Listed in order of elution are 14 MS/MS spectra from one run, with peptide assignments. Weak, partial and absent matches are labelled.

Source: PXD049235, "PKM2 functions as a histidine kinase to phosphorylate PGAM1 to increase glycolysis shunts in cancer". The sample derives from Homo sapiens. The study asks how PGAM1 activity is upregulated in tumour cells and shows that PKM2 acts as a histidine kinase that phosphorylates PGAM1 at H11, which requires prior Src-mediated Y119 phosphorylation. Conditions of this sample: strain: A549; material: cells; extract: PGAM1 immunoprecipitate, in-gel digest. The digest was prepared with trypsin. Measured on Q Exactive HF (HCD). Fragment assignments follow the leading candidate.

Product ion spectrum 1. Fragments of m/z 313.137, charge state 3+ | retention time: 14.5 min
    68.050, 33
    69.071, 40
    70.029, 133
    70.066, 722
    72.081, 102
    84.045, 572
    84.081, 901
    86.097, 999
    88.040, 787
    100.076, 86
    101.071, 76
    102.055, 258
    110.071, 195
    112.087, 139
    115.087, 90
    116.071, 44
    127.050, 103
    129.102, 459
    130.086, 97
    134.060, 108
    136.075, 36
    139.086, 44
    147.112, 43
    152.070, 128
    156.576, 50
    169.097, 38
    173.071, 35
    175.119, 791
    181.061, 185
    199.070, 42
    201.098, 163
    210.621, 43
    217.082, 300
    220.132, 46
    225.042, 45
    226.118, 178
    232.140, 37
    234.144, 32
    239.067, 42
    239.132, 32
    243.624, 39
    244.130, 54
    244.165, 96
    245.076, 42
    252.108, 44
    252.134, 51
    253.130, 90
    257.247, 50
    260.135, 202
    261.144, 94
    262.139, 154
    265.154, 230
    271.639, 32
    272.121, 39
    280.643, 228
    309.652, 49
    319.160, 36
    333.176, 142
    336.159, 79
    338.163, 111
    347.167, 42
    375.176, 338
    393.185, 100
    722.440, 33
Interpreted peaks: 175.119 y1 +R, 393.185 y2 +W[Dioxidation], 261.144 y3^2+ +K, 347.167 y5^2+ +GD, 245.076 b2 +DE, 375.176 y2-18, 309.652 y4-18^2+, 338.163 y5-18^2+, 88.040 a1, 217.082 a2, 84.045 imm E-18, 84.081 imm K-17, 102.055 imm E, 112.087 imm R-17
Proposed sequence: DEGDKW[Dioxidation]R, 0.35

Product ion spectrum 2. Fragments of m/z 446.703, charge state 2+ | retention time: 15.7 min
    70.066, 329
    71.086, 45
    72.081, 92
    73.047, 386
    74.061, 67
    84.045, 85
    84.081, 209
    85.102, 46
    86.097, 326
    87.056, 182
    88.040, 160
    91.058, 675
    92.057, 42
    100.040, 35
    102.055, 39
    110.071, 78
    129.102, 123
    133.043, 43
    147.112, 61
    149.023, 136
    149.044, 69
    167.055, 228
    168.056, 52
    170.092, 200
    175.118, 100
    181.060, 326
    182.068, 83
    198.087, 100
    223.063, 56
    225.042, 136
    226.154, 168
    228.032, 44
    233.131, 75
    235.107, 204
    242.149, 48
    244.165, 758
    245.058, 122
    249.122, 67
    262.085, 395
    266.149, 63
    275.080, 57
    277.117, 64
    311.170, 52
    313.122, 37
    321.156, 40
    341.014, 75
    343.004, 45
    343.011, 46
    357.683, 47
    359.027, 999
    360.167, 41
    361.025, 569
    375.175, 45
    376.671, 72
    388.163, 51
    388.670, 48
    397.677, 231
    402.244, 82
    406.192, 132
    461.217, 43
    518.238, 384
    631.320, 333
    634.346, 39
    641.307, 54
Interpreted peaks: 147.112 y1 +K, 244.165 y2 +P, 461.217 y4 +GC[Carbamidomethyl], 518.238 y5 +G, 631.320 y6 +L, 262.085 b2 +NM[Oxidation], 129.102 y1-18, 226.154 y2-18, 198.087 b2-64, 245.058 b2-17, 311.170 b3-64, 87.056 a1, 275.080 internal GGC[Carbamidomethyl], 388.163 internal LGGC[Carbamidomethyl], 70.066 imm P, 84.081 imm K-17, 86.097 imm L/I, 133.043 imm C(cam)
Proposed sequence: NM[Oxidation]LGGC[Carbamidomethyl]PK, 0.99
Molecular formula: C35H61N11O12S2
Specificity: one end was not made by the enzyme

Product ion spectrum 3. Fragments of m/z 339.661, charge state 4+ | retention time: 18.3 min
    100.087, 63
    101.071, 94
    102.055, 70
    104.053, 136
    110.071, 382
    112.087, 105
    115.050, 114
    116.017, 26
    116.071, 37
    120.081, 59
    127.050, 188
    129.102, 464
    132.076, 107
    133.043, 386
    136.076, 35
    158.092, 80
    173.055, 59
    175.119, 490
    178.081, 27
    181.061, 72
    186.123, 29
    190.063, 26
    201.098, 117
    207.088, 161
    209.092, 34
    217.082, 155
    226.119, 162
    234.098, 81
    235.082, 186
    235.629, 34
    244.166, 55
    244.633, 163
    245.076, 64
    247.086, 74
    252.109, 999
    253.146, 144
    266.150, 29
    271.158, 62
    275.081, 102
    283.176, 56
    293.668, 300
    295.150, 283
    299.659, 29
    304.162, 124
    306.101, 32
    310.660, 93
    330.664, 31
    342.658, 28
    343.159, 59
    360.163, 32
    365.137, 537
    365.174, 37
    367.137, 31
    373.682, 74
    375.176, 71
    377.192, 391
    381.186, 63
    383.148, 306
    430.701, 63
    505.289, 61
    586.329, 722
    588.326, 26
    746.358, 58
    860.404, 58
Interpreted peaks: 175.119 y1 +R, 304.162 y2 +E, 586.329 y4 +PK[Carbamidomethyl], 293.668 y4^2+, 746.358 y5 +C[Carbamidomethyl], 373.682 y5^2+, 860.404 y7 +GG, 430.701 y7^2+, 252.109 b2 +HN, 383.148 b3 +M, 158.092 y1-17, 365.174 y5-17^2+, 234.098 b2-18, 235.082 b2-17, 365.137 b3-18, 115.050 internal GG, 275.081 internal GGC[Carbamidomethyl], 283.176 internal PK[Carbamidomethyl], 102.055 imm E, 104.053 imm M, 110.071 imm H, 112.087 imm R-17, 133.043 imm C(cam)
Proposed sequence: HNMLGGC[Carbamidomethyl]PK[Carbamidomethyl]ER, 0.75

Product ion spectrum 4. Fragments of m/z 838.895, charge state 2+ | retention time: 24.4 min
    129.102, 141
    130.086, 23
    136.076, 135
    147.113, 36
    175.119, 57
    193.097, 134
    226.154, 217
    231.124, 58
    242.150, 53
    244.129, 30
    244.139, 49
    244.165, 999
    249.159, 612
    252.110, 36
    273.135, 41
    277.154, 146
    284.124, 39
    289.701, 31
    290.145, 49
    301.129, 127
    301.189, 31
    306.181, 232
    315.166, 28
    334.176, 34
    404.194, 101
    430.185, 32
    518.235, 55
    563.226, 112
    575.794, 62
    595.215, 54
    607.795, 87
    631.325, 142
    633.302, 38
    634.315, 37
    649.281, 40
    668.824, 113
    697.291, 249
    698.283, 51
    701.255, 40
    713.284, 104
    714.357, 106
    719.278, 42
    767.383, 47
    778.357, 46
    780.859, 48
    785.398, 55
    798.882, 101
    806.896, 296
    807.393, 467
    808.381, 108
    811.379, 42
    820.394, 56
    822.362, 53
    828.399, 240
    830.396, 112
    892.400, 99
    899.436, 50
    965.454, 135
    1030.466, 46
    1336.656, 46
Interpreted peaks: 147.113 y1 +K, 244.165 y2 +P, 404.194 y3 +C[Carbamidomethyl], 518.235 y5 +GG, 631.325 y6 +L, 778.357 y7 +M[Oxidation], 892.400 y8 +N, 607.795 y10^2+ +K[Carbamidomethyl]H, 277.154 b2 +YI, 785.398 b6, 899.436 b7 +N, 129.102 y1-18, 130.086 y1-17, 226.154 y2-18, 714.357 y7-64, 828.399 y8-64, 965.454 y9-64, 575.794 y10-64^2+, 767.383 b6-18, 249.159 a2, 806.896 precursor-64^2+, 830.396 precursor-17^2+, 252.110 internal HN, 136.076 imm Y, 807.393 precursor-64^2+ isotope
Proposed sequence: YIADK[Carbamidomethyl]HNM[Oxidation]LGGC[Carbamidomethyl]PK, 0.40; or YIADKH[Carbamidomethyl]NM[Oxidation]LGGC[Carbamidomethyl]PK, 0.30; or [Carbamidomethyl]-YIADKHNM[Oxidation]LGGC[Carbamidomethyl]PK, 0.05
Same sequence; the site is what is uncertain.

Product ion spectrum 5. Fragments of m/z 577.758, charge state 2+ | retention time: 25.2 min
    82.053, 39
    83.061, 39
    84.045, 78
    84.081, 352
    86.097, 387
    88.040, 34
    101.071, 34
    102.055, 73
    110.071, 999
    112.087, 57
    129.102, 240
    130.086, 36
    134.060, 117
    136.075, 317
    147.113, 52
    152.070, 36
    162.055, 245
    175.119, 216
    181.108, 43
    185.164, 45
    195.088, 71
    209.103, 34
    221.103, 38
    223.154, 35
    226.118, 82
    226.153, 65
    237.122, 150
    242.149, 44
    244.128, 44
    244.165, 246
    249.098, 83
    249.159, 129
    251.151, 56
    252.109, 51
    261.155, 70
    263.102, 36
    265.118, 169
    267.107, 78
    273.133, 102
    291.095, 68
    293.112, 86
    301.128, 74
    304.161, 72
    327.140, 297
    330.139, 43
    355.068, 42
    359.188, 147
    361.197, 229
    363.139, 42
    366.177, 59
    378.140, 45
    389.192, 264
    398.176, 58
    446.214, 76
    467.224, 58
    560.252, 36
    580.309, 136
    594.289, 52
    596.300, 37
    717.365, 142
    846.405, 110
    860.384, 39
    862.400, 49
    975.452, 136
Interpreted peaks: -
Proposed sequence: no reliable match

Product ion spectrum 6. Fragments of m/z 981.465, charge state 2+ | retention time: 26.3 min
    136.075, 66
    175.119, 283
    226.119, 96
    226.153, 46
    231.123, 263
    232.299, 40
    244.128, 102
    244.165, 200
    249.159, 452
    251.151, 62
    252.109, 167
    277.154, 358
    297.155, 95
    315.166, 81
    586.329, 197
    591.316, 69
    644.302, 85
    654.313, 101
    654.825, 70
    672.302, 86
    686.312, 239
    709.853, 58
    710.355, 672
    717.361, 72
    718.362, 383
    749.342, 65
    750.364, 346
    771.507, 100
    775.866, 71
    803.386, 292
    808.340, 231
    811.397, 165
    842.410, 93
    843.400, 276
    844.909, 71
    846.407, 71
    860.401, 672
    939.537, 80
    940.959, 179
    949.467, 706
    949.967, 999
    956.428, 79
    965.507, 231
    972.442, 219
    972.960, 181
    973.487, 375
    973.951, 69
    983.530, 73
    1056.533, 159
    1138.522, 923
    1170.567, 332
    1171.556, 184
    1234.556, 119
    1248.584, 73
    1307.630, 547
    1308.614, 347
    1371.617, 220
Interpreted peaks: 175.119 y1 +R, 586.329 y4 +PK[Carbamidomethyl]E, 803.386 y6 +GC[Carbamidomethyl], 860.401 y7 +G, 973.487 y8 +L, 1234.556 y10 +NM[Oxidation], 1371.617 y11 +H, 686.312 y11^2+, 750.364 y12^2+ +K, 843.400 y14^2+ +AD, 277.154 b2 +YI, 591.316 b5 +ADK, 842.410 b7 +HN, 1170.567 y10-64, 1307.630 y11-64, 654.313 y11-64^2+, 718.362 y12-64^2+, 811.397 y14-64^2+, 710.355 b6-18, 249.159 a2, 949.467 precursor-64^2+, 972.960 precursor-17^2+, 315.166 internal ADK, 136.075 imm Y, 949.967 precursor-64^2+ isotope
Proposed sequence: YIADKHNM[Oxidation]LGGC[Carbamidomethyl]PK[Carbamidomethyl]ER, 0.60; or YIADKHNM[Oxidation]LGGC[Carbamidomethyl]PKE[Carbamidomethyl]R, 0.10
Same sequence; the site is what is uncertain.

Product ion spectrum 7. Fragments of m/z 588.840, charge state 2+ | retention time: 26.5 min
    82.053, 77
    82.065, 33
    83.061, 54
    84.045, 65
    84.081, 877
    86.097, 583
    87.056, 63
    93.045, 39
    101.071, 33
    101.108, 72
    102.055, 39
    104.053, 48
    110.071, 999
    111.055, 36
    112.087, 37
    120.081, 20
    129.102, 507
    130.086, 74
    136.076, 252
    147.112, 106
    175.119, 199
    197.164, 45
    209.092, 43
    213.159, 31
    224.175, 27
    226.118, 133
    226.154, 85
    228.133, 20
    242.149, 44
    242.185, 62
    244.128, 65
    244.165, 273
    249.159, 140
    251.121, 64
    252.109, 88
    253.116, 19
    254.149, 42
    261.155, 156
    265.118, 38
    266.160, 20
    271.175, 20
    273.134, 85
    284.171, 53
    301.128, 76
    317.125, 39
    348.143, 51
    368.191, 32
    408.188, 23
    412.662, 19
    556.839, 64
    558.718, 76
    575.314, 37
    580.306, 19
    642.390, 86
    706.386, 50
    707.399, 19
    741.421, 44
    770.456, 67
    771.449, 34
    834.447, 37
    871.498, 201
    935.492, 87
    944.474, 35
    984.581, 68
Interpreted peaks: 175.119 y1 +R, 706.386 y6, 834.447 y7 +Q, 935.492 y8 +T, 242.185 b2 +KL, 271.175 y2-17, 642.390 y6-64, 871.498 y8-64, 984.581 y9-64, 224.175 b2-18, 101.108 a1, 556.839 precursor-64^2+, 84.045 imm Q-17, 84.081 imm K-17, 86.097 imm L/I, 101.071 imm Q, 104.053 imm M, 112.087 imm R-17
Proposed sequence: KLTQSM[Oxidation]AIIR, 0.70

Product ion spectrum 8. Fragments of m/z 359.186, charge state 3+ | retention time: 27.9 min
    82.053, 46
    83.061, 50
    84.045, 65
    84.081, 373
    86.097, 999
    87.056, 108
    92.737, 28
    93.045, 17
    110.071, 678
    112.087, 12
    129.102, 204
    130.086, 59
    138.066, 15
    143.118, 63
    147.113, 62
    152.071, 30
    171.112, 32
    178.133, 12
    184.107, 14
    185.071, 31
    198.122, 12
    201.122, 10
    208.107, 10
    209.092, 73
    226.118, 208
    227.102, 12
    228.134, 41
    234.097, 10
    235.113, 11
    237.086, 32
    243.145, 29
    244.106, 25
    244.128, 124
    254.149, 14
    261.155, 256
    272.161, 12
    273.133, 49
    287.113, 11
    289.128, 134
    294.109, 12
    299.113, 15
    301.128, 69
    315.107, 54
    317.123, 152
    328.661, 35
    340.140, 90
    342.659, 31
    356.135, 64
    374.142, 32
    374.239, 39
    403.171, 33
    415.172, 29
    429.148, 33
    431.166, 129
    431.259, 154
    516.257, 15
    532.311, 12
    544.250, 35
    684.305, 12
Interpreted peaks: 147.113 y1 +K, 261.155 y2 +N, 374.239 y3 +L, 431.259 y4 +G, 532.311 y5 +T, 317.123 b2 +H[Oxidation]Y, 374.142 b3 +G, 431.166 b4 +G, 544.250 b5 +L, 129.102 y1-18, 130.086 y1-17, 243.145 y2-18, 244.128 y2-17, 299.113 b2-18, 356.135 b3-18, 684.305 b7-18, 342.659 b7-18^2+, 289.128 a2, 403.171 a4, 516.257 a5, 143.118 internal GL-28, 171.112 internal GL, 228.134 internal LN, 254.149 internal GLT-18, 272.161 internal GLT, 84.081 imm K-17, 86.097 imm L/I, 87.056 imm N, 110.071 imm H
Proposed sequence: H[Oxidation]YGGLTGLNK, 0.70

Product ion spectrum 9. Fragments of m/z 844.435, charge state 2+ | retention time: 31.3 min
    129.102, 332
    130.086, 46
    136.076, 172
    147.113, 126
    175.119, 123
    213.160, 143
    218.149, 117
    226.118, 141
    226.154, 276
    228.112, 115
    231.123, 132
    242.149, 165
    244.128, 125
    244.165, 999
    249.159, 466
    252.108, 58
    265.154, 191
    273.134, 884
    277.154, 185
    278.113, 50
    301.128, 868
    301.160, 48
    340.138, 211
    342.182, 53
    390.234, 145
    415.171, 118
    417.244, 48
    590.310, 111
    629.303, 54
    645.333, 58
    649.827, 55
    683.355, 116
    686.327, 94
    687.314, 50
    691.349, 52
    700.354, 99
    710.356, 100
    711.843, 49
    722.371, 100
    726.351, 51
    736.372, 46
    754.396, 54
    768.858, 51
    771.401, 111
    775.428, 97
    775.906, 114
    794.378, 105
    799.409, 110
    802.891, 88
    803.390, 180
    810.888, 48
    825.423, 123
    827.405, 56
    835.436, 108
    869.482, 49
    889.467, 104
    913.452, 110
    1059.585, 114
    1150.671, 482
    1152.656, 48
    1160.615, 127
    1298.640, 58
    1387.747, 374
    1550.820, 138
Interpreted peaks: 147.113 y1 +K, 218.149 y2 +A, 390.234 y4 +TA, 590.310 y6 +AE, 775.428 y7 +K[Carbamidomethyl], 889.467 y8 +N, 1059.585 y10 +GL, 1160.615 y11 +T, 1387.747 y14 +GGL, 1550.820 y15 +Y, 775.906 y15^2+, 301.128 b2 +HY, 415.171 b4 +GG, 629.303 b6 +LT, 686.327 b7 +G, 799.409 b8 +L, 913.452 b9 +N, 1298.640 b12 +K[Carbamidomethyl]AE, 649.827 b12^2+, 700.354 b13^2+ +T, 771.401 b15^2+ +AA, 129.102 y1-18, 130.086 y1-17, 340.138 b3-18, 691.349 b13-18^2+, 273.134 a2, 835.436 precursor-18^2+, 226.118 internal TAA-18, 244.128 internal TAA, 278.113 internal YGG, 136.076 imm Y
Proposed sequence: HYGGLTGLNK[Carbamidomethyl]AETAAK, 0.75

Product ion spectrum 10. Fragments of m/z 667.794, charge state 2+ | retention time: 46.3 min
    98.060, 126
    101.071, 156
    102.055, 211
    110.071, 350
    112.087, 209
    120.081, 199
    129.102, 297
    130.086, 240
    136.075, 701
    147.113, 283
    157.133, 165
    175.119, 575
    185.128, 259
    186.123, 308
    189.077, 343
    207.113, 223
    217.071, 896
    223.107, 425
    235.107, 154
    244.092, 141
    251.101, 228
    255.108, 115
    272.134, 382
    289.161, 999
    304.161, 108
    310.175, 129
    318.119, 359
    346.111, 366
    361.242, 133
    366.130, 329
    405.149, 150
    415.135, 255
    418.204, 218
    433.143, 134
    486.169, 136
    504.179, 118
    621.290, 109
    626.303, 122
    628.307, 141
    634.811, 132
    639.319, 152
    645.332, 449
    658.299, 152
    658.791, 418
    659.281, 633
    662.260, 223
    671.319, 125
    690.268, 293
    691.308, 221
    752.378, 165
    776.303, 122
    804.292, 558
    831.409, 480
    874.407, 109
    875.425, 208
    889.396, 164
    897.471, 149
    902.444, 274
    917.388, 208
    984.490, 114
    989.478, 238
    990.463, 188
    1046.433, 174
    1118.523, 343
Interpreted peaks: -
Proposed sequence: no peptide assigned

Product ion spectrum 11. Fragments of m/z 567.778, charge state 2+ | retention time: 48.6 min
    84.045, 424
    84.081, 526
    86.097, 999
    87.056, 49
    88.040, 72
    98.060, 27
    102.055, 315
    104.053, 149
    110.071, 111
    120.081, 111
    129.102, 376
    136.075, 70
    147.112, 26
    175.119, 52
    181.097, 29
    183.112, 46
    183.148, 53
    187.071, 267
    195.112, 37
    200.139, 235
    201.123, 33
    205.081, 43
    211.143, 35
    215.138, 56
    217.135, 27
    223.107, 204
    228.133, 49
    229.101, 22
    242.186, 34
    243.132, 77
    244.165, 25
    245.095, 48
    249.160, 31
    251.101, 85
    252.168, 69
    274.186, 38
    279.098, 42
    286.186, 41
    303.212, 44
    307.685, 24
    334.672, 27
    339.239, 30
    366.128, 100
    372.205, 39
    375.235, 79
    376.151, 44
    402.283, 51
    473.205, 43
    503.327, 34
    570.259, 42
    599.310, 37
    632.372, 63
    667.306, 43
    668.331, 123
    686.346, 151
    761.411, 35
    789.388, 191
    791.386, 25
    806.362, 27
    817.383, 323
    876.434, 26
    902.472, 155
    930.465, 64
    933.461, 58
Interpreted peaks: 205.081 y2 +EG, 599.310 b5, 686.346 b6 +S, 817.383 b7 +M, 930.465 b8 +L, 187.071 y2-18, 668.331 b6-18, 334.672 b6-18^2+, 102.055 a1, 789.388 a7, 902.472 a8, 84.045 imm E-18, 86.097 imm L/I, 104.053 imm M
Proposed sequence: ERAEISMLEG, 0.50

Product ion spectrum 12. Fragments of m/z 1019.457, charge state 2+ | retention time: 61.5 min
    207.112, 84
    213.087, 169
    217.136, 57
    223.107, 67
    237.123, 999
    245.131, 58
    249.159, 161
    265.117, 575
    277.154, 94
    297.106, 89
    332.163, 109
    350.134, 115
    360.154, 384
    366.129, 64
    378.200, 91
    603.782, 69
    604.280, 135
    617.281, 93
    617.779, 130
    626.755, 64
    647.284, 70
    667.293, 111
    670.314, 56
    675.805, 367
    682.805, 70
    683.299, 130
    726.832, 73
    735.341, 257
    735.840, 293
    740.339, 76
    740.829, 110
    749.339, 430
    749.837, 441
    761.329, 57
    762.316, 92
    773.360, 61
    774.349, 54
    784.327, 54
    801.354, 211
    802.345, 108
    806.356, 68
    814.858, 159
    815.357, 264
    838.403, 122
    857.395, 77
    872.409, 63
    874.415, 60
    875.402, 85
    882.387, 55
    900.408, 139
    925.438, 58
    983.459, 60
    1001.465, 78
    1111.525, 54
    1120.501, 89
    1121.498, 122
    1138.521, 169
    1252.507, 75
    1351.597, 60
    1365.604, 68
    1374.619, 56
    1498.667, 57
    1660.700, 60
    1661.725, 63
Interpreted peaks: 297.106 y2 +YD, 1374.619 y11, 1660.700 y14 +NGD, 265.117 b2 +TY, 378.200 b3 +L, 801.354 b7, 1001.465 b9 +VT, 1138.521 b10 +H, 675.805 b12^2+ +PD, 749.339 b13^2+ +F, 814.858 b14^2+ +M, 784.327 b7-17, 983.459 b9-18, 1121.498 b10-17, 667.293 b12-17^2+, 740.339 b13-18^2+, 740.829 b13-17^2+, 237.123 a2, 773.360 a7, 213.087 internal PD, 217.136 internal ML-28, 245.131 internal ML, 249.159 internal YL-28, 277.154 internal YL, 360.154 internal PDF, 604.280 internal PDFML, 749.837 b13^2+ isotope, 815.357 b14^2+ isotope
Proposed sequence: TYLNGDHVTHPDFMLYD, 0.99
Molecular formula: C92H128N22O29S
Specificity: one end was not made by the enzyme

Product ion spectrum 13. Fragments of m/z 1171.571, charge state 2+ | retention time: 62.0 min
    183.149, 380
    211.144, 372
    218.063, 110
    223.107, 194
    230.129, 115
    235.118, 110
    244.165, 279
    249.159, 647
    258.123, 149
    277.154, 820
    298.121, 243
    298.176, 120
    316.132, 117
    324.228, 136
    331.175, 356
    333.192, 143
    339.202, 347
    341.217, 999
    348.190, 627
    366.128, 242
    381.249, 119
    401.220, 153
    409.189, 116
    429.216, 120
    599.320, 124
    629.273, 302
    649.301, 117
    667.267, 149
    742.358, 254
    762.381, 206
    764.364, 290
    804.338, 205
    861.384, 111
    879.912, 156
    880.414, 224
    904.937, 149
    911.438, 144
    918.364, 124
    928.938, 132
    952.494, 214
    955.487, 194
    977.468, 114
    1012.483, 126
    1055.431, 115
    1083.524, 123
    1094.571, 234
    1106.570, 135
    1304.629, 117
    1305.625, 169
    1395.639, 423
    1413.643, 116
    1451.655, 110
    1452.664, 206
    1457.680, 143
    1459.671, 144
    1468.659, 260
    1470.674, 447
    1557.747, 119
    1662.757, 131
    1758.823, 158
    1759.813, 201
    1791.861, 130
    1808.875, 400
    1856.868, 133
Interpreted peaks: 244.165 y2 +PK, 341.217 y3 +P, 764.364 y8, 911.438 y9 +F, 1012.483 y10 +T, 1083.524 y11 +A, 1413.643 y13 +W[Oxidation]Q, 1470.674 y14 +G, 1808.875 y17 +PLQ, 904.937 y17^2+, 277.154 b2 +YI, 348.190 b3 +A, 1395.639 y13-18, 1452.664 y14-18, 249.159 a2, 183.149 internal PL-28, 211.144 internal PL, 230.129 internal AW-28, 235.118 internal HP, 258.123 internal AW, 339.202 internal PLQ
Proposed sequence: YIAWPLQGW[Oxidation]QATFGGGDHPPK, 0.70

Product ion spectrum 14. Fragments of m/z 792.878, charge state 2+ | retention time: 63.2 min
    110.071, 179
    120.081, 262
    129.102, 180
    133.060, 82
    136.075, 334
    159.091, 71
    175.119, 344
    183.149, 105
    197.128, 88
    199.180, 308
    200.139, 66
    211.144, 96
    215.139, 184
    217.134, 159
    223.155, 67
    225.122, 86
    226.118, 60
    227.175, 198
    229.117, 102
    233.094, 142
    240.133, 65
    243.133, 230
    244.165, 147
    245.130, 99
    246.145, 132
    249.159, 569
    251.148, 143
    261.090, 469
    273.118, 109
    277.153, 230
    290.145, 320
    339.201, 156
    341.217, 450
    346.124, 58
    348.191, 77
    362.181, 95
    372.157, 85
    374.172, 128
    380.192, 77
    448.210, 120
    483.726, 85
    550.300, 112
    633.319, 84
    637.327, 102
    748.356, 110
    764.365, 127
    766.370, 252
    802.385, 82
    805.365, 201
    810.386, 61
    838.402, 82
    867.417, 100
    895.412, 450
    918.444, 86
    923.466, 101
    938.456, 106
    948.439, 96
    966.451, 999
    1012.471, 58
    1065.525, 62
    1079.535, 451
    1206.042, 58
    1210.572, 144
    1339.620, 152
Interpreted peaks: 133.060 y1 +N, 246.145 y2 +L, 948.439 y8, 251.148 b2 +HL, 380.192 b3 +E, 550.300 b5 +GL, 637.327 b6 +S, 766.370 b7 +E, 895.412 b8 +E, 448.210 b8^2+, 966.451 b9 +A, 483.726 b9^2+, 1079.535 b10 +I, 1210.572 b11 +M, 1339.620 b12 +E, 229.117 y2-17, 362.181 b3-18, 748.356 b7-18, 223.155 a2, 867.417 a8, 938.456 a9, 346.124 internal SEE, 374.172 internal IME, 110.071 imm H
Proposed sequence: HLEGLSEEAIMELN, 0.99
Molecular formula: C67H109N17O25S
Specificity: one end was not made by the enzyme